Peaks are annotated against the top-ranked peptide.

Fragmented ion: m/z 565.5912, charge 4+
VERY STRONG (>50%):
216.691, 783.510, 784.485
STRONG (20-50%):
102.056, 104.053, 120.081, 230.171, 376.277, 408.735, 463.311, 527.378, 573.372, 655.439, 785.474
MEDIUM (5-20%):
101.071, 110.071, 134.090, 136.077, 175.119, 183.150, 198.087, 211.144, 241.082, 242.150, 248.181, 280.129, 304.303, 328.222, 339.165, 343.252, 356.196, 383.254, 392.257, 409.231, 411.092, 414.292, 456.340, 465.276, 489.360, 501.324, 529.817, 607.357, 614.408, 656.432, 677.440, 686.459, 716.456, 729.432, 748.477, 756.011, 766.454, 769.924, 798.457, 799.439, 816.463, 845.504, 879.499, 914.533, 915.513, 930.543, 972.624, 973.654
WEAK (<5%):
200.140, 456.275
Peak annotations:
- y1 +K[TMT6plex], 376.28
- y2 +S, 463.31
- y4 +LT, 677.44
- y5 +A, 748.48
- b3 +[TMT6plex]-SAL, 501.32
- b4 +L, 614.41
- b5 +D, 729.43
- b6 +S, 816.46
- b6-H2O, 798.46
- Q immonium, 101.07
- intact tag, 230.17
Proposed peptides: {"[TMT6plex]-SALLDSIQNLQVALTSK[TMT6plex]": "almost certain, 99%"}
Molecular formula: C94[13C]8H177N23[15N]2O31 | Theoretical neutral mass: 2258.3251 Da | Precursor error: +4.7 ppm | Intensity explained: 21% | Backbone bonds with an ion: 8 of 16 | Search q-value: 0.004 | Neutral mass: 2258.336 Da | Order not shown by the fragments: S1-L3, I7-V12, L14-T15

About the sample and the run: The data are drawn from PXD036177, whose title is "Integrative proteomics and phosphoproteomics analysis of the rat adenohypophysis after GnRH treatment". The sample material stems from Rattus norvegicus. Sample conditions: material: adenohypophysis; multiplexed conditions: negative control and GnRH (gonadorelin) treated. Proteolytic enzyme: trypsin. The instrument was Q Exactive HF, and the fragmentation method was HCD.